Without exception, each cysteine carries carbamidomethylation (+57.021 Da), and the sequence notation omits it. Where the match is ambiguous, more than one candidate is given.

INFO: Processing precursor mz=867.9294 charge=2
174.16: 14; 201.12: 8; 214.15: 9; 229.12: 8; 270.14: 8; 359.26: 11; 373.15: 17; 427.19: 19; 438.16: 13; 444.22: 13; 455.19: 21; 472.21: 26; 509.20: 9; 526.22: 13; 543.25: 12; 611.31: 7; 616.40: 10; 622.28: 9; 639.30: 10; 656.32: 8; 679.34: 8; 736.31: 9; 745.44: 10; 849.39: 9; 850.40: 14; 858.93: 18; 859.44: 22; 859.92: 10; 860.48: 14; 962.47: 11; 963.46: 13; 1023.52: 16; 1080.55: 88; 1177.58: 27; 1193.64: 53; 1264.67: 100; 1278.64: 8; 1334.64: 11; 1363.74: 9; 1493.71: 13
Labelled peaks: y10 1080.55; y11 +P 1177.58; y12 +T 1278.64; b2 +LD 229.12; a2 201.12; prec-H2O^2+ 858.93
Leading candidate: LDIDTPDIDIHGPEGK, 0.90
Elemental formula: C75H119N19O28; Calculated mass: 1733.8472 Da; Mass error: -1.7 ppm; Explained intensity: 22%; Bond coverage: 4 of 15; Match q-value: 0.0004; Observed mass: 1733.844 Da; Order taken from the database: L1-D2, I3-D4, D7-K16

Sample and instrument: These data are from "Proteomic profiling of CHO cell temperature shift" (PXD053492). The material is from Cricetulus griseus. Recorded for this sample: strain: CHO-K1 (monoclonal antibody producing); material: cells; medium: SFM-II; treatment: temperature shift to 31 °C. Protease: trypsin. Spectra were acquired by HCD fragmentation; the instrument was Orbitrap Eclipse.